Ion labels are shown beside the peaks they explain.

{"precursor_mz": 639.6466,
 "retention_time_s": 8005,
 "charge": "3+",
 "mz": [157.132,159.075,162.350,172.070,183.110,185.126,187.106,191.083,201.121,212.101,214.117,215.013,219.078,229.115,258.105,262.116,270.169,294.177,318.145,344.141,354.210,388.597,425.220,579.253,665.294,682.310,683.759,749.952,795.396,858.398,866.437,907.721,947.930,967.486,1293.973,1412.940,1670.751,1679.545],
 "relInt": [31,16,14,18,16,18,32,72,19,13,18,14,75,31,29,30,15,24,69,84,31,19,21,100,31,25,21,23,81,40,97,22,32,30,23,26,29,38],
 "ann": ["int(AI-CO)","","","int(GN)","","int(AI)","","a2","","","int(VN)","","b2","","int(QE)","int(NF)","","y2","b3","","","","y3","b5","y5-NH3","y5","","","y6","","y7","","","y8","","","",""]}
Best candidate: M(+15.99)AVNFIGNSTAIQEMFK
Confidence in the match: 0.99
Other contenders: n/a
Modifications: oxidation on M1
Elemental formula: C84H133N21O26S2
Monoisotopic mass: 1915.9172 Da
Explained intensity: 58%
Precursor neutral mass: 1915.918 Da
Order not shown by the fragments: M1-A2, N4-F5, I6-S9, Q13-E14, F16-K17

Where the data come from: Protein cleavage by trypsin. Precursors were fragmented using HCD; instrument: Q Exactive.